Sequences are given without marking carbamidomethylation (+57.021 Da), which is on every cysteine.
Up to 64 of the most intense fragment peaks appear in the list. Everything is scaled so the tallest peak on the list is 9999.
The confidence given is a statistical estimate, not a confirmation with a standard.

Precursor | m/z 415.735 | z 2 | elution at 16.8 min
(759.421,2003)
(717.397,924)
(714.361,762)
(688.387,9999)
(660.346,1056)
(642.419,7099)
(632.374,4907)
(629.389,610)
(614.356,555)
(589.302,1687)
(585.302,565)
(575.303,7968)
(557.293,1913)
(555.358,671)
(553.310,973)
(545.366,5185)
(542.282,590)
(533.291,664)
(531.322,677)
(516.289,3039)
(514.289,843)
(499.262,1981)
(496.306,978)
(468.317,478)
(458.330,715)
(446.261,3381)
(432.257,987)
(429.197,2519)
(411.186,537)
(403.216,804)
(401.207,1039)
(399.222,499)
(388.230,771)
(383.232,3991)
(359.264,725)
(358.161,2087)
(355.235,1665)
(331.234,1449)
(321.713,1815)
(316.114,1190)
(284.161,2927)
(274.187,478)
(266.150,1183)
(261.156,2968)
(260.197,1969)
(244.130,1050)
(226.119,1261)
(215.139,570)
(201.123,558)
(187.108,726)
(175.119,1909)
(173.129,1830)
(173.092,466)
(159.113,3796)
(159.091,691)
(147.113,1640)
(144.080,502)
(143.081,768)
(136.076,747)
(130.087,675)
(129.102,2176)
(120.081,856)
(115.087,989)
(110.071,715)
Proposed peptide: AALEDALK
Confidence: very high
PTMs: none
Molecular formula: C36H63N9O13
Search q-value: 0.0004
Assigned peaks:
* 688.387 = y6+
* 575.303 = y5+
* 446.261 = y4+
* 429.197 = internal ALED
* 129.102 = y1-H2O+
* 358.161 = internal LED
* 759.421 = y7+
* 260.197 = y2+
* 557.293 = y5-H2O+
* 147.113 = y1+
* 331.234 = y3+
* 316.114 = internal EDA
* 115.087 = a2+
* 143.081 = b2+
* 130.087 = y1-NH3+

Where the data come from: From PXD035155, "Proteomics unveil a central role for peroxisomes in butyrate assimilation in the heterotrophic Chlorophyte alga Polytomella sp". Sample origin: Polytomella sp. SAG 198.80. The sample: strain: SAG 198.80; material: cells; medium: HAP medium with acetate (1 gC/L); time: exponential growth phase. For digestion, trypsin was used. Spectra were acquired on Q Exactive HF.